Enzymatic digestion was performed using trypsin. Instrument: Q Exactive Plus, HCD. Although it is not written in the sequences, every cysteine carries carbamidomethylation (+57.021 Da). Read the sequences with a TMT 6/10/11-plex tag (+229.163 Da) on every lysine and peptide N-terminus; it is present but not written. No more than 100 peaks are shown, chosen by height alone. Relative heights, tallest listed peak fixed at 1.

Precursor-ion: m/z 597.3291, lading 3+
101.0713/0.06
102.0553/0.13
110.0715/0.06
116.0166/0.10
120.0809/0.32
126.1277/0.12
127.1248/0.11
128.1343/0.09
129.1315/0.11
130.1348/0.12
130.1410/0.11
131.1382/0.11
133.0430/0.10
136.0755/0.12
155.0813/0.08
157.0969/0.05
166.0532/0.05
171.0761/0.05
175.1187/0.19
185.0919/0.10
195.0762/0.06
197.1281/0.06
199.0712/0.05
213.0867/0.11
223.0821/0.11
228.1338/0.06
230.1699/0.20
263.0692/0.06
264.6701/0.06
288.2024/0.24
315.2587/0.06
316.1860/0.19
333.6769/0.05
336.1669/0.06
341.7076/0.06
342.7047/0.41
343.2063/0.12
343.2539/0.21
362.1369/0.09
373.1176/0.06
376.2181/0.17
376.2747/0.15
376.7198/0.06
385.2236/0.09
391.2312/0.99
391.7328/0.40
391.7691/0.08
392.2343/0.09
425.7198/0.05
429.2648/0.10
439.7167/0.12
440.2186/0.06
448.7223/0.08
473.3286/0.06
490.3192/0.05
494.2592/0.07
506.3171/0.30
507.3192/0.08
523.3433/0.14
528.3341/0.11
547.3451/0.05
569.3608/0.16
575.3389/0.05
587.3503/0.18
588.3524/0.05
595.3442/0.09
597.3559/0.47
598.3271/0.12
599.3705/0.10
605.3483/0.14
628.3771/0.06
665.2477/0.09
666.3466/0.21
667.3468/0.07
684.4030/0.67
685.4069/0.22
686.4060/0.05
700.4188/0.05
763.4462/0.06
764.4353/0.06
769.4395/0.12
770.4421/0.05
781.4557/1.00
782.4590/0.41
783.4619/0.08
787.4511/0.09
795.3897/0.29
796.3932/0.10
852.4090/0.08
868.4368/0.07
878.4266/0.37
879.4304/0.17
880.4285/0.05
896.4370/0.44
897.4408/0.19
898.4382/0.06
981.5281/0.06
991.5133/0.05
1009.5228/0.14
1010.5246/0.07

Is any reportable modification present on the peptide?
Modifications to report: none.

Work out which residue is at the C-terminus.
It is arginine (R).

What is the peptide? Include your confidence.
IYCETLPPGLELR (0.99)

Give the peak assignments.
immonium E 102.0553; tag reporter 126.1277; tag reporter 127.1248; tag reporter 128.1343; tag reporter 129.1315; tag reporter 130.1348; tag reporter 130.1410; tag reporter 131.1382; immonium C(cam) 133.0430; immonium Y 136.0755; internal-PG 155.0813; y1 175.1187; cleaved tag 230.1699; y2 288.2024; a1 315.2587; y6²⁺ 342.7047; y6²⁺+i 343.2063; b1 343.2539; y7²⁺ 391.2312; y7²⁺+i 391.7328; y7²⁺+2i 392.2343; internal-PPGLE 494.2592; b2 506.3171; b2+i 507.3192; y5 587.3503; y5+i 588.3524; b3 666.3466; b3+i 667.3468; y6 684.4030; y6+i 685.4069; y6+2i 686.4060; y7-H2O 763.4462; y7-NH3 764.4353; y7 781.4557; y7+i 782.4590; y7+2i 783.4619; b4 795.3897; b4+i 796.3932; a5 868.4368; b5-H2O 878.4266; b5-H2O+i 879.4304; b5-H2O+2i 880.4285; b5 896.4370; b5+i 897.4408; b5+2i 898.4382; a6 981.5281; b6-H2O 991.5133; b6 1009.5228; b6+i 1010.5246

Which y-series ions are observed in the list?
y1, y2, y5, y6 and y7.

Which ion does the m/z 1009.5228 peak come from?
Peak m/z 1009.5228 -> b6: the first 6 residues (IYCETL), charge 1+.

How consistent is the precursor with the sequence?
m/z (calc) = 597.3288; error = +0.4 ppm.